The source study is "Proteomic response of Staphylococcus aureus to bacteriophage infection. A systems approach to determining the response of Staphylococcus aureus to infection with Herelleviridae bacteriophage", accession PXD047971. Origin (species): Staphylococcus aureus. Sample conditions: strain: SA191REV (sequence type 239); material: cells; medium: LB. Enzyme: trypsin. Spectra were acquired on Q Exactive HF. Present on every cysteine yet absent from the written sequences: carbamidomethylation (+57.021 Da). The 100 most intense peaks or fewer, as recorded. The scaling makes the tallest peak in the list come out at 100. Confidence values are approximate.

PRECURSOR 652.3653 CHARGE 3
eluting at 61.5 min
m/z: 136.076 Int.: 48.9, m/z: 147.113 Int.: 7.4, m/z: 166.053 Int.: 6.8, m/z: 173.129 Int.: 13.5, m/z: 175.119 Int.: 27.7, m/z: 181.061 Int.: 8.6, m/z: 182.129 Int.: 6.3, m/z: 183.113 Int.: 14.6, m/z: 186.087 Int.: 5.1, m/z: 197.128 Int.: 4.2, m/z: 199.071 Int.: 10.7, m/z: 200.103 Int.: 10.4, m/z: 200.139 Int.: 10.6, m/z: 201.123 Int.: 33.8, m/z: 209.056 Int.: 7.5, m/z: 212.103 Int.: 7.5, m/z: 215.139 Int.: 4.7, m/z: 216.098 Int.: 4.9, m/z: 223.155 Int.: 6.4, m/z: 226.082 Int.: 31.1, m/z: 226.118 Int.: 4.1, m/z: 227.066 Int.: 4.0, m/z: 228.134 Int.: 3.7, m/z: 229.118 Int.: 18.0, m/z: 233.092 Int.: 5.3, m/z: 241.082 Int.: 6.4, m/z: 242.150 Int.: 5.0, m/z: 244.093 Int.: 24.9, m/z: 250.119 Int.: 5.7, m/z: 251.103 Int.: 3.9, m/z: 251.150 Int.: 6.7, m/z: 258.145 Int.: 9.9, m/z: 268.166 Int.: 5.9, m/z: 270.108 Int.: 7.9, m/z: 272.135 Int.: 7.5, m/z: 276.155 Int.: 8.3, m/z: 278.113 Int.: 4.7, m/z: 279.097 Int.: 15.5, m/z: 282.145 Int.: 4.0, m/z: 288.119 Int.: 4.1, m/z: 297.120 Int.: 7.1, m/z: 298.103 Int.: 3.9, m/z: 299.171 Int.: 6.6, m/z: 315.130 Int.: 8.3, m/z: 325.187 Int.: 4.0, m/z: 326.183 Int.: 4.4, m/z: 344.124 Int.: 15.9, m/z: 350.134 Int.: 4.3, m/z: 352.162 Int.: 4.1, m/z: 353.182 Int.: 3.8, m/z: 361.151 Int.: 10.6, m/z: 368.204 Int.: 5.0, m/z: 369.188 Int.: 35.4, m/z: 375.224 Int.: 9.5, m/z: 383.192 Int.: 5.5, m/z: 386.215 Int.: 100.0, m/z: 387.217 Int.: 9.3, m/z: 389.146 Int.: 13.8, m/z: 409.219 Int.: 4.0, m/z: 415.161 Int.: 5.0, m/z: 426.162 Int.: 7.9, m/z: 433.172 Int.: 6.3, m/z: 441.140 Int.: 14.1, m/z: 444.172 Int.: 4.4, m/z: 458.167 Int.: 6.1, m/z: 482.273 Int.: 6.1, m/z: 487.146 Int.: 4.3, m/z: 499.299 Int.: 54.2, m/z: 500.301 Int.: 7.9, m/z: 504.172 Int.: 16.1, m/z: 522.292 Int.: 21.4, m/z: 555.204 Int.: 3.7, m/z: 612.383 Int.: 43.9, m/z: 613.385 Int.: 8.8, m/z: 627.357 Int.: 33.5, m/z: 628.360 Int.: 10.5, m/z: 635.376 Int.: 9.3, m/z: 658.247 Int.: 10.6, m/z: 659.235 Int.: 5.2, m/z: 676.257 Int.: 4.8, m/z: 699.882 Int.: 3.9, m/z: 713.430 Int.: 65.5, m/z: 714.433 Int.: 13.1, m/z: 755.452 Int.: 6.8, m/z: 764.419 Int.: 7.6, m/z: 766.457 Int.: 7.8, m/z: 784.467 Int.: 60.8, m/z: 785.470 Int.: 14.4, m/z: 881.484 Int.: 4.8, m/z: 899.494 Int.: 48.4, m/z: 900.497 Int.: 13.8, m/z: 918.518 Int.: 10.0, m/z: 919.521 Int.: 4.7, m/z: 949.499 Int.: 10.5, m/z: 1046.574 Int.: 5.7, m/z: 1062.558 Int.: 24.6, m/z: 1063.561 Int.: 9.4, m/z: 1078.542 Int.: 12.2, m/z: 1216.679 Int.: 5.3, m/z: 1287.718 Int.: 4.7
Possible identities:
* QVAQIQAGLQYKPQVQR	low, 40%
* QVAQLQAGLQYKPQVQR	low, 40%
* QVAQIQAGLQYKQPVQR	very low, 10%
Neutral mass: 1954.074 Da
Peak assignments for the leading candidate:
m/z 136.076: imm Y
m/z 175.119: y1+
m/z 200.139: a2+
m/z 228.134: b2+
m/z 282.145: b3-NH3+
m/z 299.171: b3+
m/z 409.219: b4-H2O+
m/z 627.357: y5+
m/z 628.360: y5+ iso1
m/z 699.882: y12-NH3++
m/z 755.452: y6+
m/z 918.518: y7+
m/z 919.521: y7+ iso1
m/z 1046.574: y8+
m/z 1216.679: y10+
m/z 1287.718: y11+